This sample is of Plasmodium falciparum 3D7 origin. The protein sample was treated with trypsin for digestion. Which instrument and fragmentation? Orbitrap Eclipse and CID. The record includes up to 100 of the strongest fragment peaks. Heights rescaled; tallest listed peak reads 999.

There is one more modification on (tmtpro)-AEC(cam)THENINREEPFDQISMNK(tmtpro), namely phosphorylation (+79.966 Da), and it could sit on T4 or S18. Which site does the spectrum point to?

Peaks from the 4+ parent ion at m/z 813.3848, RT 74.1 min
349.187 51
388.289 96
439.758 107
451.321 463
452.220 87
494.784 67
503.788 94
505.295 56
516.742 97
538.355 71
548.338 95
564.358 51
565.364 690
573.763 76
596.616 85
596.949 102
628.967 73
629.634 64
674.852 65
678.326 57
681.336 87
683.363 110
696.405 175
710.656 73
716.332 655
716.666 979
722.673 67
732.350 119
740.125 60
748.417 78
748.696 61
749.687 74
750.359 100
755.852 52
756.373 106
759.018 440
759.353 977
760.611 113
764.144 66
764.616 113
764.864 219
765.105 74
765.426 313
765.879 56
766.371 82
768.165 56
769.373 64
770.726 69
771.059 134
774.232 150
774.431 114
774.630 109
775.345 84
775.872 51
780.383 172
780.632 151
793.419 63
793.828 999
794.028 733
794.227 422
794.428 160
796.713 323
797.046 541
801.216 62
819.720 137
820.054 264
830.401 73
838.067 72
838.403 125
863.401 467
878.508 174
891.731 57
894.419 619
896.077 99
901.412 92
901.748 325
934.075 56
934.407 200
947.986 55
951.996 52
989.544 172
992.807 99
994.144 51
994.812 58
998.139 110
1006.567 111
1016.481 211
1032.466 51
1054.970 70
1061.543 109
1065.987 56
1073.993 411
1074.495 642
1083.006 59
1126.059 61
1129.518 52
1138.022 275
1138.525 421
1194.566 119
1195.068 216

site: S18 | peptide: (tmtpro)-AEC(cam)THENINREEPFDQIS(ph)MNK(tmtpro). Looking at b15 3+ at 716.332, y4 at 863.401 and b12 2+ at 894.419, the match is with S18, not with T4.

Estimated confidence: 99%
Interpreted peaks: 716.666 b15 3+ isotope, 759.353 b16 3+ isotope, 565.364 y2, 716.332 b15 3+, 1074.495 b15 2+ isotope, 894.419 b12 2+, 797.046 b17 3+ isotope, 863.401 y4, 451.321 y1, 759.018 b16 3+, 1138.525 b16 2+ isotope, 1073.993 b15 2+, 796.713 b17 3+, 765.426 y4-H3PO4, 1138.022 b16 2+, 1195.068 b17 2+ isotope, 1016.481 b14 2+, 696.405 y3, 878.508 y5-H3PO4, 732.350 y9 2+, 1194.566 b17 2+, 1006.567 y6-H3PO4, 683.363 y9-H3PO4 2+, 439.758 y5-H3PO4 2+, 756.373 b10-H2O 2+, 596.949 b12 3+ isotope, 516.742 b6 2+, 548.338 y2-NH3, 503.788 y6-H3PO4 2+, 452.220 b5 2+, 596.616 b12 3+, 766.371 b4, 573.763 b7 2+, 628.967 b13 3+, 678.326 b9-H2O 2+, 934.075 b20 3+, 505.295 b2, 1129.518 b16-NH3 2+, 1032.466 b6